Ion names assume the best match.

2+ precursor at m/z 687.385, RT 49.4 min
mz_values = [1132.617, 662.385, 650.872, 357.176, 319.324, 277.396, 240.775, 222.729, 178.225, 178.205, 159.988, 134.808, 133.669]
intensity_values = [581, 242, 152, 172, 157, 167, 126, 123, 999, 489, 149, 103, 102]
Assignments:
662.385: y5
1132.617: y9
357.176: b3
Hits:
- LQDLELK[+114.0429]TATK (80%)
- LQDLELKTATK[+114.0429] (10%)
Species: Homo sapiens; Observed mass: 1372.755 Da

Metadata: organism=Homo sapiens. The sample: strain: HEK293T; material: cells; genotype: mysterin RING finger and ATPase mutant (H4014N/K2426A/K2775A) overexpression; extract: K-ε-GG ubiquitin remnant peptide enrichment. Proteolytic enzyme: trypsin. MS instrument: Orbitrap Fusion Lumos | fragmentation: HCD.